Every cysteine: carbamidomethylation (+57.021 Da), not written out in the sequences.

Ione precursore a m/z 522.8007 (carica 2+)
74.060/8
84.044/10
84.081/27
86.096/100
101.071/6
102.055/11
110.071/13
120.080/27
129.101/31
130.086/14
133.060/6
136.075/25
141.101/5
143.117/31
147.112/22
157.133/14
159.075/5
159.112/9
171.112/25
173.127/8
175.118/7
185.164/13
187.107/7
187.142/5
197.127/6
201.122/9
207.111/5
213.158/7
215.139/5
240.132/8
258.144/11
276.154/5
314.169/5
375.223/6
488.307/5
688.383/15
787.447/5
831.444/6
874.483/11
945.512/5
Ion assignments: 147.112 (y1 +K); 276.154 (y2 +E); 375.223 (y3 +V); 488.307 (y4 +L); 688.383 (y6 +AE); 787.447 (y7 +V); 874.483 (y8 +S); 945.512 (y9 +A); 171.112 (b2 +VA); 258.144 (b3 +S); 129.101 (y1-H2O); 130.086 (y1-NH3); 240.132 (b3-H2O); 143.117 (a2); 159.075 (internal AS); 159.112 (internal SV-CO); 185.164 (internal LV-CO); 187.107 (internal SV); 213.158 (internal LV); 314.169 (internal AEL); 84.044 (E-H2O immonium); 84.081 (K-NH3 immonium); 86.096 (L/I immonium); 102.055 (E immonium)
Best hit: VASVAELVEK
Assignment confidence: 99%
Modified residues: none
Calculated monoisotopic mass: 1043.5863 Da
Precursor mass error: +0.5 ppm
Intensity explained: 71%
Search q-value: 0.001
Order not shown by the fragments: A5-E6

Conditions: Conditions of this sample: organism: Homo sapiens; material: dental calculus (archaeological). The digest was prepared with trypsin. Peptides were fragmented with HCD and the spectra were recorded on Q Exactive Plus.